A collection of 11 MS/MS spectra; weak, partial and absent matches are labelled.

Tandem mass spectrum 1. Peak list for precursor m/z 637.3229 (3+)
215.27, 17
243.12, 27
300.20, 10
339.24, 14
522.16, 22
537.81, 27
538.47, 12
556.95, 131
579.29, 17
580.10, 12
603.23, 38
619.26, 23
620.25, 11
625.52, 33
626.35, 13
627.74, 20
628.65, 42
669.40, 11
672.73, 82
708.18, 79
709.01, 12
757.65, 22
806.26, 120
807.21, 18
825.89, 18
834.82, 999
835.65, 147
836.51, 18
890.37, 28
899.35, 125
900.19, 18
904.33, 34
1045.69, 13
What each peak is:
522.16,y8++
672.73,y10++ +WD
708.18,y11++ +A
757.65,y12++ +V
806.26,y13++ +P
537.81,y13+++
834.82,y14++ +G
556.95,y14+++
899.35,y15++ +E
243.12,b2+ +LE
Peptide call: LEGPVAWDVLHNFEQR
ID confidence: 99%
Monoisotopic mass: 1908.9482 Da | Residues the ladder does not order: W7-D8, V9-R16

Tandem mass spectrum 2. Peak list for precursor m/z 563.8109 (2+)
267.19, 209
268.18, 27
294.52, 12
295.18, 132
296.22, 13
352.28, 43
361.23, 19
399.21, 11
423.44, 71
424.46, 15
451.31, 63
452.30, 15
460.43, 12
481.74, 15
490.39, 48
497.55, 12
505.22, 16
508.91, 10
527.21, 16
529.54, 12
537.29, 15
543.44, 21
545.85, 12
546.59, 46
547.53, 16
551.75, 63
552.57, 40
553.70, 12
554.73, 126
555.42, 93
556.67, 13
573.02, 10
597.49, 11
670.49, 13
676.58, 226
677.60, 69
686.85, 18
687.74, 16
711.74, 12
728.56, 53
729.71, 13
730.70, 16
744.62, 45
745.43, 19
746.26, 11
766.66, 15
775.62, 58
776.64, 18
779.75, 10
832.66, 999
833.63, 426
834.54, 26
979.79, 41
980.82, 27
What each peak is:
676.58,y6+
775.62,y7+ +V
832.66,y8+ +G
979.79,y9+ +F
490.39,y9++
295.18,b2+ +FF
352.28,b3+ +G
451.31,b4+ +V
543.44,y5-H2O+
267.19,a2+
423.44,a4+
554.73,precursor-H2O++
452.30,b4+ M+1
677.60,y6+ M+1
776.64,y7+ M+1
833.63,y8+ M+1
Peptide call: FFGVDTVTLK
ID confidence: 99%
Monoisotopic mass: 1125.6070 Da | Residues the ladder does not order: D5-K10

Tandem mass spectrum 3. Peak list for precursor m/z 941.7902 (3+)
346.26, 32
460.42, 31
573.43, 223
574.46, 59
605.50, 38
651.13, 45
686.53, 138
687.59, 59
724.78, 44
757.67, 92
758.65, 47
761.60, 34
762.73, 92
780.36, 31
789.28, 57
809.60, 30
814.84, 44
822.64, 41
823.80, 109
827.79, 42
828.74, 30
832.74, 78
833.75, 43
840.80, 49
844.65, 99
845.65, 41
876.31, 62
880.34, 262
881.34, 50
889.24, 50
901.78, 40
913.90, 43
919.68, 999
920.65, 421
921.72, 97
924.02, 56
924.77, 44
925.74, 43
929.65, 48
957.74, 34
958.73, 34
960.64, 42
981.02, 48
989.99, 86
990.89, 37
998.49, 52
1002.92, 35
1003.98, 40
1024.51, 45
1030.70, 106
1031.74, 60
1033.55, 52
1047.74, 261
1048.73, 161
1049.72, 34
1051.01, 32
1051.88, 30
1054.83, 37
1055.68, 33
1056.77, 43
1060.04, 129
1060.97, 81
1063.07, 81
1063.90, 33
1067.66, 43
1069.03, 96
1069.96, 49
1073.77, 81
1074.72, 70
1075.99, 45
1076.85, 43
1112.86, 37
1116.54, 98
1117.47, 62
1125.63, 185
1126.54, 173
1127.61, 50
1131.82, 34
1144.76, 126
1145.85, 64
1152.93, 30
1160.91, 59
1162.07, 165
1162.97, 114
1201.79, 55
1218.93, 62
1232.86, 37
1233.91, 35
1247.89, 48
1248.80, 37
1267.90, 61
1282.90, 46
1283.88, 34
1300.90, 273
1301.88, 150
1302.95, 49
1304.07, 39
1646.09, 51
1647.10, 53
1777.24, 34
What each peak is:
822.64,y8+
919.68,y9+ +P
1047.74,y10+ +Q
1160.91,y11+ +I
1247.89,y12+ +S
762.73,y14++ +FE
840.80,y16++ +GV
876.31,y17++ +A
1162.07,y23++
960.64,b10+
1073.77,b11+ +I
1144.76,b12+ +A
1201.79,b13+ +G
1300.90,b14+ +V
651.13,b14++
1777.24,b18+
889.24,b18++
1030.70,y10-NH3+
757.67,b8-NH3+
1056.77,b11-NH3+
823.80,b17-H2O++
880.34,b18-H2O++
758.65,b8-NH3+ M+1
920.65,y9+ M+1
1031.74,y10-NH3+ M+1
1048.73,y10+ M+1
1074.72,b11+ M+1
1145.85,b12+ M+1
1248.80,y12+ M+1
1301.88,b14+ M+1
Peptide call: VAESNTATGEIAGVFESIQPSDTDLGSK
ID confidence: 90%
Monoisotopic mass: 2822.3458 Da | Residues the ladder does not order: V1-N5, T6-E10, F15-E16, S21-K28

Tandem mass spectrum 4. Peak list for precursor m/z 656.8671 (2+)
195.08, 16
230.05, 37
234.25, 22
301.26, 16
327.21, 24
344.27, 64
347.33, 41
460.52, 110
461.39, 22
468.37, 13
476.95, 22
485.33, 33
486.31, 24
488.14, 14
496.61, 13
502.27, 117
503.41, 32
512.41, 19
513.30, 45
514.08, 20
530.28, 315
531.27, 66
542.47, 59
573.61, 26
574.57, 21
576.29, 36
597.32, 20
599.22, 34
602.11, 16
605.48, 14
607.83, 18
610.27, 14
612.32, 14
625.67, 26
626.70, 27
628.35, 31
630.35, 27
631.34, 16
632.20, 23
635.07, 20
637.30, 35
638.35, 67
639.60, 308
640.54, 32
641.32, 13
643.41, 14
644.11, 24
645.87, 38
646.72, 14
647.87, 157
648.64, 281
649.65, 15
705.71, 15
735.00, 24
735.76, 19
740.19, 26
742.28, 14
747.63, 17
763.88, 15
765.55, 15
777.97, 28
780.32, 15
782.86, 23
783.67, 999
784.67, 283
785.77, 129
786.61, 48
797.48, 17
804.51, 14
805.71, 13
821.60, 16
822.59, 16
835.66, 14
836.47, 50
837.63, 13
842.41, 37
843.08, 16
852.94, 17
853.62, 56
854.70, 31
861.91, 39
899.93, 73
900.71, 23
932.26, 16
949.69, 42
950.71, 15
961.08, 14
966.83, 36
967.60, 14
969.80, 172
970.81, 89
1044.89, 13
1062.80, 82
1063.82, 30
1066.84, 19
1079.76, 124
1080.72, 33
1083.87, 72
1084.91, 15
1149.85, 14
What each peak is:
234.25,y2+ +SK
347.33,y3+ +I
460.52,y4+ +L
573.61,y5+ +L
783.67,y7+ +PL
969.80,y8+ +W
1083.87,y9+ +N
542.47,y9++
344.27,b3+ +DNN
530.28,b4+ +W
853.62,b7+ +PLL
1079.76,b9+ +LI
327.21,b3-NH3+
513.30,b4-NH3+
836.47,b7-NH3+
949.69,b8-NH3+
1062.80,b9-NH3+
502.27,a4+
647.87,precursor-H2O++
461.39,y4+ M+1
531.27,b4+ M+1
784.67,y7+ M+1
837.63,b7-NH3+ M+1
854.70,b7+ M+1
950.71,b8-NH3+ M+1
970.81,y8+ M+1
1063.82,b9-NH3+ M+1
1080.72,b9+ M+1
1084.91,y9+ M+1
Peptide call: DNNWPLLLISK
ID confidence: 99%
Monoisotopic mass: 1311.7187 Da | Residues the ladder does not order: D1-N2, P5-L6, S10-K11

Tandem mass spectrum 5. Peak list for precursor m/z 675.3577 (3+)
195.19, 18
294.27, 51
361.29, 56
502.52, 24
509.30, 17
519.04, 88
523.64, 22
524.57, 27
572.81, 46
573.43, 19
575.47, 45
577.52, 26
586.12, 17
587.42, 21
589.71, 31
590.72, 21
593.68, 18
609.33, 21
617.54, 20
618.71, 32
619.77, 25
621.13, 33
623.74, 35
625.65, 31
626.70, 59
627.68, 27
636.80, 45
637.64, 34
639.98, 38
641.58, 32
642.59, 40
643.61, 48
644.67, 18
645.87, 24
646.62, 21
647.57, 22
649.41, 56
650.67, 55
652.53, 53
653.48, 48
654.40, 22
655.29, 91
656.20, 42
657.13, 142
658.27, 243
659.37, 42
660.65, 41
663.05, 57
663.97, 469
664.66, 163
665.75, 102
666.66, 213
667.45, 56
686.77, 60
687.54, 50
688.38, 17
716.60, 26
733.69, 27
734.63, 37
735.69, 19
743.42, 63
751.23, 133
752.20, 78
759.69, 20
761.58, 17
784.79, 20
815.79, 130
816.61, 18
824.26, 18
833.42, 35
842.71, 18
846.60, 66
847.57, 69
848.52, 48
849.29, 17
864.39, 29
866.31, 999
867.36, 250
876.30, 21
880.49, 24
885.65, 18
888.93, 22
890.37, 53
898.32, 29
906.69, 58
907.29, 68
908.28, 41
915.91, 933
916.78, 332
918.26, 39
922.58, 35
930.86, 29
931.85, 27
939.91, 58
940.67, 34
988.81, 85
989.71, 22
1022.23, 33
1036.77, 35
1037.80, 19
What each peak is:
988.81,y9+
815.79,y14++
866.31,y15++ +T
915.91,y16++ +V
294.27,b3+ +GHV
880.49,b8+
519.04,b9++ +R
751.23,y13++ or b14++
989.71,y9+ M+1
Peptide call: GHVTEEVQRPGTPLYNVK
ID confidence: 99%
Monoisotopic mass: 2023.0487 Da | Residues the ladder does not order: G1-H2, E5-Q8, P10-K18

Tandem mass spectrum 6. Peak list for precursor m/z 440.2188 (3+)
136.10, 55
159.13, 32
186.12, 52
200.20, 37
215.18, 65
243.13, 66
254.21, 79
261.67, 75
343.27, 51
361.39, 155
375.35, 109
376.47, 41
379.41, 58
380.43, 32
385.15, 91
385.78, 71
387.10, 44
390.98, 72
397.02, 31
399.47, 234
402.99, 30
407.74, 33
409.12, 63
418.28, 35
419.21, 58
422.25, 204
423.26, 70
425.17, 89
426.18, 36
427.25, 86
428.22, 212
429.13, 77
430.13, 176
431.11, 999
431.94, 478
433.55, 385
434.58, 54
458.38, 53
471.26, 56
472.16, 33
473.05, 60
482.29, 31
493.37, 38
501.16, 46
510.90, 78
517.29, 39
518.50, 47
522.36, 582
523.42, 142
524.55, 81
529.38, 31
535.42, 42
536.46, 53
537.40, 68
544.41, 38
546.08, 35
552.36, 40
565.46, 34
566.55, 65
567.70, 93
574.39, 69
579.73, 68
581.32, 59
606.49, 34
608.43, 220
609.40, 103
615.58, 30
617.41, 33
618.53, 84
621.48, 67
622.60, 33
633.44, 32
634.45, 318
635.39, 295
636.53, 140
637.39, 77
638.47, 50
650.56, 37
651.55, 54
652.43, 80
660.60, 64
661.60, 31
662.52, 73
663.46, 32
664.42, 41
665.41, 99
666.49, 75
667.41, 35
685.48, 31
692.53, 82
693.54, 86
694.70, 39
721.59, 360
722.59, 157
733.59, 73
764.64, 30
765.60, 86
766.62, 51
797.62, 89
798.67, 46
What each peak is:
375.35,y3+ +EAR
522.36,y4+ +F
685.48,y5+ +Y
425.17,y6++ +Y
634.45,b5+
797.62,b6+ +Y
399.47,b6++
136.10,imm. Y
523.42,y4+ M+1
798.67,b6+ M+1
Peptide call: KVENYYFEAR
ID confidence: 80%
Lower-ranked matches: other, probability 20%

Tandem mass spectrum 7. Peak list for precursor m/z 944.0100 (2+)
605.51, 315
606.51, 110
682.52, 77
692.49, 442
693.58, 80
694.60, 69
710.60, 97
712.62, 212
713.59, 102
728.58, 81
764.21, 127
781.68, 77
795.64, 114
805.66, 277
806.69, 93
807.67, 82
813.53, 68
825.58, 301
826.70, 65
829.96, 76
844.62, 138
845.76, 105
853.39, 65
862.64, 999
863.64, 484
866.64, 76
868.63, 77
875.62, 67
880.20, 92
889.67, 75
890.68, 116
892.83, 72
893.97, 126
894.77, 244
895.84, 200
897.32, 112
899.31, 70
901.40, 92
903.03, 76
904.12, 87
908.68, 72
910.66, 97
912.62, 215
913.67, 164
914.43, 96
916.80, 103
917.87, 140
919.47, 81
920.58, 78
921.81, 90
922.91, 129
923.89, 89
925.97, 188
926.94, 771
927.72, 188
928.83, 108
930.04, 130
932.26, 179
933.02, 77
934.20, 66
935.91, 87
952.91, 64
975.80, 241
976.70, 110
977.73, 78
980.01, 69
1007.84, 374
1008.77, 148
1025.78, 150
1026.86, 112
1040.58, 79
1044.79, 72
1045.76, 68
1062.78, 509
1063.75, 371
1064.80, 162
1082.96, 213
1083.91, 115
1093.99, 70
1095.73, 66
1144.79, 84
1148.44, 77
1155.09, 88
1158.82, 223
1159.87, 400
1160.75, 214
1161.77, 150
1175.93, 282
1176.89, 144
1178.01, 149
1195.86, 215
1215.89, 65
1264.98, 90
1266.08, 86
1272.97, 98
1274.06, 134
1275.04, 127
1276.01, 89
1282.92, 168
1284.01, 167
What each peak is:
605.51,y6+
692.49,y7+ +S
805.66,y8+ +L
862.64,y9+ +G
975.80,y10+ +L
1062.78,y11+ +S
1175.93,y12+ +L
712.62,b7+
825.58,b8+ +L
912.62,b9+ +S
1025.78,b10+ +L
1195.86,b12+ +GL
1282.92,b13+ +S
844.62,y9-H2O+
1044.79,y11-H2O+
1158.82,y12-NH3+
1007.84,b10-H2O+
606.51,y6+ M+1
693.58,y7+ M+1
713.59,b7+ M+1
806.69,y8+ M+1
826.70,b8+ M+1
863.64,y9+ M+1
976.70,y10+ M+1
1008.77,b10-H2O+ M+1
1026.86,b10+ M+1
1063.75,y11+ M+1
1176.89,y12+ M+1
1284.01,b13+ M+1
Peptide call: LLDAAEVLSLGLSGTNADK
ID confidence: 90%
Monoisotopic mass: 1885.9997 Da | Residues the ladder does not order: L1-V7, G14-K19

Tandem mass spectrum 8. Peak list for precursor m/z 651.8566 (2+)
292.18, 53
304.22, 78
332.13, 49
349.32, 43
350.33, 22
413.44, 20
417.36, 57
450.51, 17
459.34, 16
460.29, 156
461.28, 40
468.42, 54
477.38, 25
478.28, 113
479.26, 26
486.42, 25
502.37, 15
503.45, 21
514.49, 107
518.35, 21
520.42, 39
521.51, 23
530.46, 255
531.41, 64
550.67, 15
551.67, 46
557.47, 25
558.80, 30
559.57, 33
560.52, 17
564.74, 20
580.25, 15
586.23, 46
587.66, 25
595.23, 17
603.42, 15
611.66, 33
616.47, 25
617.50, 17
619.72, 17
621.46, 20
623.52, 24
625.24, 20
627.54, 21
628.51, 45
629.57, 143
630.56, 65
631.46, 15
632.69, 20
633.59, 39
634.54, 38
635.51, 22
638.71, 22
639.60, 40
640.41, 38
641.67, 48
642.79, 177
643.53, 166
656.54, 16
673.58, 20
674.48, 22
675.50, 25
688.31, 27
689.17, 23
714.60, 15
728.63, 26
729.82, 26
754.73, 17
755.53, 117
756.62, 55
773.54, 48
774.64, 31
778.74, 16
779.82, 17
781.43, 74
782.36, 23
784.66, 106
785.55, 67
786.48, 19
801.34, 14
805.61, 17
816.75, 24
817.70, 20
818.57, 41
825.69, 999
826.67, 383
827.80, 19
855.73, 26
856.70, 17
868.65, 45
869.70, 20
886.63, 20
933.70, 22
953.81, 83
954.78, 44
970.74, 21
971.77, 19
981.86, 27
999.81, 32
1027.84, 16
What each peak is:
304.22,y2+ +ER
417.36,y3+ +I
530.46,y4+ +L
629.57,y5+ +V
728.63,y6+ +V
825.69,y7+ +P
953.81,y8+ +Q
478.28,b4+
674.48,b6+ +PV
773.54,b7+ +V
886.63,b8+ +L
460.29,b4-H2O+
755.53,b7-H2O+
868.65,b8-H2O+
642.79,precursor-H2O++
479.26,b4+ M+1
531.41,y4+ M+1
630.56,y5+ M+1
756.62,b7-H2O+ M+1
774.64,b7+ M+1
826.67,y7+ M+1
869.70,b8-H2O+ M+1
954.78,y8+ M+1
Peptide call: EGYQPVVLIER
ID confidence: 99%
Monoisotopic mass: 1301.6980 Da | Protein match: alpha,alpha-trehalose-phosphate synthase (UDP-forming) (TPS4, D8T0H9) | Protein positions: 406-416 | Organism: Selaginella moellendorffii | Residues the ladder does not order: E1-Y3, E10-R11

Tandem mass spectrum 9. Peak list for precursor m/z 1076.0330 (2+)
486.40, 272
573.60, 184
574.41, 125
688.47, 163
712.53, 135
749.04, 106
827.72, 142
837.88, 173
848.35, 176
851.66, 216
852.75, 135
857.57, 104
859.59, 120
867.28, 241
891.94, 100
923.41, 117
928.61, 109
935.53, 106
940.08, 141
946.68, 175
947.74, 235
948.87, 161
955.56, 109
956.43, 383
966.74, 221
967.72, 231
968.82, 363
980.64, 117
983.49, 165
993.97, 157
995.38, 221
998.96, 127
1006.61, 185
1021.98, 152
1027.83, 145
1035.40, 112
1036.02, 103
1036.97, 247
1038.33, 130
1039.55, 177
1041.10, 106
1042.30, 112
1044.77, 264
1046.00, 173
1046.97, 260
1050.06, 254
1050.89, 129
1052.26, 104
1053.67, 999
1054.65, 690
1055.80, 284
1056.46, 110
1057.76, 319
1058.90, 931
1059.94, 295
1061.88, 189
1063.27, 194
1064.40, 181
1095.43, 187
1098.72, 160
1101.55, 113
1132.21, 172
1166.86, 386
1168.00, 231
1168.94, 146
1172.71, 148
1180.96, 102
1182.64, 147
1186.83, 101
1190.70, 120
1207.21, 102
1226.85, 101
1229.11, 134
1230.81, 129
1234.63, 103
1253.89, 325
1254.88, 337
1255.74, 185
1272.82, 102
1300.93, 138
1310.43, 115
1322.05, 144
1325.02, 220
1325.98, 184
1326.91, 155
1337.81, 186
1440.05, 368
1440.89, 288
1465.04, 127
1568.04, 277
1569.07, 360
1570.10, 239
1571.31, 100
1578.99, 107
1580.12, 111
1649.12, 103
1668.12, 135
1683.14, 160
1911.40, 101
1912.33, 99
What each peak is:
486.40,y4+
573.60,y5+ +S
688.47,y6+ +D
851.66,y7+ +Y
966.74,y8+ +D
1053.67,y9+ +S
1166.86,y10+ +L
1253.89,y11+ +S
1325.02,y12+ +A
1440.05,y13+ +D
1568.04,y14+ +Q
712.53,b6+
827.72,b7+ +D
1098.72,b10+ +ASL
1300.93,b12+ +SD
1578.99,b14+ +YD
967.72,b9-H2O+
852.75,y7+ M+1
1054.65,y9+ M+1
1168.00,y10+ M+1
1325.98,y12+ M+1
1440.89,y13+ M+1
1580.12,b14+ M+1
Peptide call: IQTQIQDASLSDYDSPLTR
ID confidence: 99%
Monoisotopic mass: 2150.0491 Da | Residues the ladder does not order: I1-I5, P16-R19

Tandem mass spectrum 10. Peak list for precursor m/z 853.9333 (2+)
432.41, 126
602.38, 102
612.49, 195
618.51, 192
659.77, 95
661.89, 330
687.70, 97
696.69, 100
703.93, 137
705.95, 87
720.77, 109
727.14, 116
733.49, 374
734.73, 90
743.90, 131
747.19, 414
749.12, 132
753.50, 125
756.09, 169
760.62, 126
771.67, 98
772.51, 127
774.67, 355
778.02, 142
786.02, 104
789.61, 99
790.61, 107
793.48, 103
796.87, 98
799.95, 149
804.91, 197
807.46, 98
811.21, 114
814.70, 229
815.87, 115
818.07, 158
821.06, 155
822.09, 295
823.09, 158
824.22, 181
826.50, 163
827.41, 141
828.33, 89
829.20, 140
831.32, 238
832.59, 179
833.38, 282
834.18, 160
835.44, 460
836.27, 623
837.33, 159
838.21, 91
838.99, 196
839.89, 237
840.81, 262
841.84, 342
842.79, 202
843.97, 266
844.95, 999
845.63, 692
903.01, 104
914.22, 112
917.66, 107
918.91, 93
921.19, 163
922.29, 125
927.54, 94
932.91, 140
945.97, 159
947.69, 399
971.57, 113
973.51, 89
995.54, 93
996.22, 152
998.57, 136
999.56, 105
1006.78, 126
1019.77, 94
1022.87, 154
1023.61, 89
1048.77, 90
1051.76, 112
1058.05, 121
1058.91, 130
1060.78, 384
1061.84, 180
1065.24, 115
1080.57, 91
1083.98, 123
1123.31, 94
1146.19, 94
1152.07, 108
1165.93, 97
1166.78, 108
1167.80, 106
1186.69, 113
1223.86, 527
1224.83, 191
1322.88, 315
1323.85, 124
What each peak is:
432.41,y3+ +KER
618.51,y5+ +AD
733.49,y6+ +D
947.69,y8+ +VD
1060.78,y9+ +L
1223.86,y10+ +Y
1322.88,y11+ +V
661.89,y11++
747.19,y13++ +GI
760.62,b7+
844.95,precursor-H2O++
1061.84,y9+ M+1
1224.83,y10+ M+1
1323.85,y11+ M+1
Peptide call: VDGIVYLVDDADKER
ID confidence: 95%
Monoisotopic mass: 1705.8523 Da | Residues the ladder does not order: V1-D2, G3-I4, V8-D9, A11-D12, K13-R15

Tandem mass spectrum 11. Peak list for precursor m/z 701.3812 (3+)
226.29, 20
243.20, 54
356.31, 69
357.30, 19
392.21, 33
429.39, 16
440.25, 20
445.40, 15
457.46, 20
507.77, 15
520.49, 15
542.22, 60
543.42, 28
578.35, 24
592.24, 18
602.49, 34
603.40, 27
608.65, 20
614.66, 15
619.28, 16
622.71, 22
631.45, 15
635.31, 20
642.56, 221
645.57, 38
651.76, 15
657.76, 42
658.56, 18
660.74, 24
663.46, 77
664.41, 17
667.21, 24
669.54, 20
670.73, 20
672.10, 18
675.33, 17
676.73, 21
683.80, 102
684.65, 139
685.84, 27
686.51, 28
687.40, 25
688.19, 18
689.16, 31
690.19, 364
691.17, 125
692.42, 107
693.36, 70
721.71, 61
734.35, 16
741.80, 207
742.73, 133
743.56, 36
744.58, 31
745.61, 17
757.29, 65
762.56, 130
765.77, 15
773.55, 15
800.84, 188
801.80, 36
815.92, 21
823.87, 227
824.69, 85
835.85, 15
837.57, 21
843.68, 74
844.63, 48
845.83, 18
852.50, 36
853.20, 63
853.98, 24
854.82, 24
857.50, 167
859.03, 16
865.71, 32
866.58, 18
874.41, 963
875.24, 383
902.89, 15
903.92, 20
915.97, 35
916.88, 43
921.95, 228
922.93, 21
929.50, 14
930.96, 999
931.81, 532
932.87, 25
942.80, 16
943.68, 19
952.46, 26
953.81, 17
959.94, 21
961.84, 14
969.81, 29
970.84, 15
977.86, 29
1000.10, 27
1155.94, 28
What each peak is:
741.80,y14++
823.87,y15++ +Y
874.41,y16++ +T
930.96,y17++ +I
356.31,b3+ +NQI
921.95,b17++
357.30,b3+ M+1
Peptide call: NQITYTPSLAAGLFLDHLK
ID confidence: 99%
Monoisotopic mass: 2101.1208 Da | Residues the ladder does not order: N1-Q2, T6-H17, L18-K19

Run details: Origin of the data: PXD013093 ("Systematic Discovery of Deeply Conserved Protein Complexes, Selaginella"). Source organism: Selaginella moellendorffii. Digestion was done with trypsin. Measured on Orbitrap Fusion Lumos. The fragment scans are low resolution (about ±0.5 m/z).